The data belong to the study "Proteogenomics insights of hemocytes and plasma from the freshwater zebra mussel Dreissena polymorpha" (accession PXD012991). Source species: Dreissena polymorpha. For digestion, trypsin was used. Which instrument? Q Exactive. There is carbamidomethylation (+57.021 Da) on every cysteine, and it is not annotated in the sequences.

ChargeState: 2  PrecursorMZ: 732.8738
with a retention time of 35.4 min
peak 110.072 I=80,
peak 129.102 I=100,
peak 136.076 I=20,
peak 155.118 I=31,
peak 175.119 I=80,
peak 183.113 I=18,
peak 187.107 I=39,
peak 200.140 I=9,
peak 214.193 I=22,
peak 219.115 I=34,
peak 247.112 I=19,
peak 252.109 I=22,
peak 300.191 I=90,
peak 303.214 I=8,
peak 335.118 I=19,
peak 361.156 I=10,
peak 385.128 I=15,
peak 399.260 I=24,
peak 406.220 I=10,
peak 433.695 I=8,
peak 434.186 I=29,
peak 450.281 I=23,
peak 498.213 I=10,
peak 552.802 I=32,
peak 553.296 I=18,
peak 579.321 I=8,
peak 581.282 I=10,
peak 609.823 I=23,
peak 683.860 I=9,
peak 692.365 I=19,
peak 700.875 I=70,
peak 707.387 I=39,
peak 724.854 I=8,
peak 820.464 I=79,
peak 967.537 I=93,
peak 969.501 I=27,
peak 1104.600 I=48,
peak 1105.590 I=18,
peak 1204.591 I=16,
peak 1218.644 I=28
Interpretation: M[+15.9949]VNHFIQEFKR (prob. 99%)
Chemical formula: C66H101N19O17S
Bonds covered: 9 of 10
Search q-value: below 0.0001
Measured neutral mass: 1463.733 Da
Matched peaks: 175.119 y1+ +R, 303.214 y2+ +K, 450.281 y3+ +F, 579.321 y4+ +E, 707.387 y5+ +Q, 820.464 y6+ +I, 967.537 y7+ +F, 1104.600 y8+ +H, 552.802 y8++, 1218.644 y9+ +N, 609.823 y9++, 247.112 b2+ +M[+15.9949]V, 361.156 b3+ +N, 498.213 b4+ +H, 183.113 b2-CH4SO+, 581.282 b5-CH4SO+, 219.115 a2+, 700.875 precursor-CH4SO++, 252.109 NH internal, 110.072 imm H